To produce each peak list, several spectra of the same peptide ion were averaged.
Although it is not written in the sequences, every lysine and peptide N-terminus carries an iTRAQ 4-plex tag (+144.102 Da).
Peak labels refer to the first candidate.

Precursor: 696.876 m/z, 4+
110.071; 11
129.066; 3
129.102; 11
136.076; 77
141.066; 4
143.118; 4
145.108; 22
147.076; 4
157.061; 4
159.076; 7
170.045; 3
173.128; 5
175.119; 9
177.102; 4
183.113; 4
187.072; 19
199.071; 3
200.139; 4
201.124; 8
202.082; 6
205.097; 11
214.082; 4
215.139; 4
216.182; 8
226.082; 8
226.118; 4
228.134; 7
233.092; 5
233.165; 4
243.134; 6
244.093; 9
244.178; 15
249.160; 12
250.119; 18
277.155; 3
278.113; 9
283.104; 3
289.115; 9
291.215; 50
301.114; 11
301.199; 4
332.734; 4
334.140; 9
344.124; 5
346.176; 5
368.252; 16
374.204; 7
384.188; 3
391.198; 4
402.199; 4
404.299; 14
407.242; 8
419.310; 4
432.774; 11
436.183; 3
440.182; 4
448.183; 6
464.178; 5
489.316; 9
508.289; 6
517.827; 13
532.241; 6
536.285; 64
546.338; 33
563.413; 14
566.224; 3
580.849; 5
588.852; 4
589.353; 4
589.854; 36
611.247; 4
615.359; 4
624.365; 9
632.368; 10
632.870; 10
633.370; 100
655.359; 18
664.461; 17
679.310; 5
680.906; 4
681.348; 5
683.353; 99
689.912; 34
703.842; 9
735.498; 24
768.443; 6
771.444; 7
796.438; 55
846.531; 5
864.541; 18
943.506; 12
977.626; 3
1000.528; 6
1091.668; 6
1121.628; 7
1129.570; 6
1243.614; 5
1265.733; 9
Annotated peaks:
| m/z | ion |
|---|---|
| 291.215 | y1 |
| 563.413 | y2 |
| 664.461 | y3 |
| 332.734 | y3 2+ |
| 735.498 | y4 |
| 368.252 | y4 2+ |
| 864.541 | y5 |
| 432.774 | y5 2+ |
| 977.626 | y6 |
| 489.316 | y6 2+ |
| 517.827 | y7 2+ |
| 1091.668 | y8 |
| 546.338 | y8 2+ |
| 589.854 | y9 2+ |
| 1265.733 | y10 |
| 633.370 | y10 2+ |
| 689.912 | y11 2+ |
| 771.444 | y12 2+ |
| 244.178 | b1 |
| 407.242 | b2 |
| 536.285 | b3 |
| 683.353 | b4 |
| 796.438 | b5 |
| 943.506 | b6 |
| 1000.528 | b7 |
| 1129.570 | b8 |
| 1243.614 | b9 |
| 846.531 | y5-H2O |
| 580.849 | y9-H2O 2+ |
| 624.365 | y10-H2O 2+ |
| 680.906 | y11-H2O 2+ |
| 216.182 | a1 |
| 508.289 | a3 |
| 655.359 | a4 |
| 768.443 | a5 |
| 159.076 | internal GE-CO |
| 173.128 | internal IS-CO |
| 177.102 | internal FG-CO |
| 183.113 | internal IS-H2O |
| 187.072 | internal GE |
| 201.124 | internal IS |
| 202.082 | internal SGG |
| 205.097 | internal FG |
| 215.139 | internal LE-CO |
| 226.082 | internal EN-H2O |
| 228.134 | internal GGL |
| 243.134 | internal LE |
| 244.093 | internal EN |
| 249.160 | internal YI-CO |
| 250.119 | internal NY-CO |
| 277.155 | internal YI |
| 278.113 | internal NY |
| 283.104 | internal GEN-H2O |
| 289.115 | internal SSGG |
| 301.114 | internal GEN |
| 334.140 | internal FGE |
| 391.198 | internal NYI |
| 440.182 | internal YEF |
| 448.183 | internal FGEN |
| 464.178 | internal GENY |
| 136.076 | imm(Y) |
| 145.108 | tag ion |
Top hit: VYEFIFGENYISSGGLEATKK
How sure: near certain, 99%
PTMs: only the fixed ones; Chemical formula: C121[13C]9H198N27[15N]3O37; Calculated monoisotopic mass: 2783.4747 Da; Intensity explained: 84%; Backbone bonds with an ion: 20 of 20; From protein: Phosphoethanolamine N-methyltransferase (PMT, Q8IDQ9); Taxon: Plasmodium falciparum

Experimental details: Organism(s): Plasmodium falciparum. MS/MS fragmentation: HCD.